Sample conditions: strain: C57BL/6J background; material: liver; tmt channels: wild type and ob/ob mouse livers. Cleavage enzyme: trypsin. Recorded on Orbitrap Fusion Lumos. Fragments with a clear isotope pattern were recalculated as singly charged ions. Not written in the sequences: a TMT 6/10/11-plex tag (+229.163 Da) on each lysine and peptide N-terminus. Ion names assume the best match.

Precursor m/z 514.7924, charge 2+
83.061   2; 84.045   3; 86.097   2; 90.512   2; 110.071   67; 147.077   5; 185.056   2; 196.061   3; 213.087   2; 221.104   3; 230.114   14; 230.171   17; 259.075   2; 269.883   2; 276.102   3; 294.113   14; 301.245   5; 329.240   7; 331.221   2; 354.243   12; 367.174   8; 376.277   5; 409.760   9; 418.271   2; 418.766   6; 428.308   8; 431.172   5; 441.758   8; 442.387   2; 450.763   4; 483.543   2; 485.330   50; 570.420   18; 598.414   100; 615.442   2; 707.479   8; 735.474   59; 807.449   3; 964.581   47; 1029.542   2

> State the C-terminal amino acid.
Glutamine (Q)

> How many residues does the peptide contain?
The peptide is 7 residues long.

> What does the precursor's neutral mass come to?
Neutral mass = 2 × (m/z − 1.00728) = 1027.570 Da.

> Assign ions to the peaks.
y1: 147.08
y2: 294.11
y3: 431.17
b1: 329.24
b2: 428.31
b3: 485.33
b4: 598.41
b5: 735.47
b6²⁺: 441.76
y2-CH4SO: 230.11
y2-H2O: 276.10
y3-CH4SO: 367.17
a1: 301.25
a4: 570.42
a5: 707.48
imm Q-NH3: 84.05
imm L/I: 86.10
imm H: 110.07
whole tag: 230.17

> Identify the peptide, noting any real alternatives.
VVGIHM[Oxidation]Q
Chance of being right: 99%